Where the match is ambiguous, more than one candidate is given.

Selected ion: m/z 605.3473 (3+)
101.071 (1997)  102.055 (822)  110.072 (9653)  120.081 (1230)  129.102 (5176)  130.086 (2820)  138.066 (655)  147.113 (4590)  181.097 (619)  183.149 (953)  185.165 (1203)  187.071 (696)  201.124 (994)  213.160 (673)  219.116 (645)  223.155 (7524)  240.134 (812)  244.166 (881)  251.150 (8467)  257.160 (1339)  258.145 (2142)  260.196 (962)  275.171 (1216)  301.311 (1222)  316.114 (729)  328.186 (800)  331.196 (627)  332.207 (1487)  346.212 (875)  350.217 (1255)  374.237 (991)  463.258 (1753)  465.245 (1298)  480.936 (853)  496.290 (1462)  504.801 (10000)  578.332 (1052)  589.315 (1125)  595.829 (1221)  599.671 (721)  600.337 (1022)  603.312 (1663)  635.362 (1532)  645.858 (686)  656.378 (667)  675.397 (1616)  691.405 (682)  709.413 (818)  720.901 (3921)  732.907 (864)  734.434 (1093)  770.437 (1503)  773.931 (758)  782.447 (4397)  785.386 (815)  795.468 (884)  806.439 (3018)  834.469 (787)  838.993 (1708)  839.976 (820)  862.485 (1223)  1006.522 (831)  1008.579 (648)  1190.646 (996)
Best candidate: HLVDLLDHRVLEVQK
How sure: 99%
Chemical formula: C81H136N24O23
Calculated mass: 1813.0210 Da
Precursor error: -0.5 ppm
Backbone bonds with an ion: 11 of 14
Protein's organism: Mus musculus
Precursor neutral mass: 1813.020 Da
Annotated peaks: 101.071 imm(Q); 102.055 imm(E); 110.072 imm(H); 129.102 y1-H2O; 130.086 y1-NH3; 147.113 y1; 185.165 LV-CO internal; 213.160 LV internal; 223.155 a2; 251.150 b2; 257.160 y2-H2O; 258.145 y2-NH3; 275.171 y2; 328.186 LVD internal; 332.207 b3-H2O; 346.212 b6²⁺; 350.217 b3; 374.237 y3; 465.245 b4; 496.290 y8-NH3²⁺; 504.801 y8²⁺; 578.332 b5; 599.671 precursor-NH3³⁺; 656.378 b11²⁺; 675.397 y11²⁺; 691.405 b6; 720.901 b12²⁺; 732.907 y12²⁺; 770.437 b13²⁺; 773.931 y13-NH3²⁺; 782.447 y13²⁺; 806.439 b7; 834.469 b14²⁺; 838.993 y14²⁺; 1008.579 y8

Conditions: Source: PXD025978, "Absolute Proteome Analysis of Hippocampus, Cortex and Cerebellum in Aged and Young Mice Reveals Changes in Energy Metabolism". Sampled organism(s): Mus musculus. Label-free total protein approach proteomics comparing young (1 month) and aged (22 month) mouse brains. Hippocampus, frontal cortex and cerebellum from five animals per age group were analysed to assess age-related changes in energy metabolism and neurotransmission proteins. Experimental condition: strain: C57BL/10J; extract: SDS lysate, MED FASP LysC and trypsin digest. Enzymatic digestion was performed using trypsin. The mass spectrometer used was Q Exactive HF, with HCD as the fragmentation method.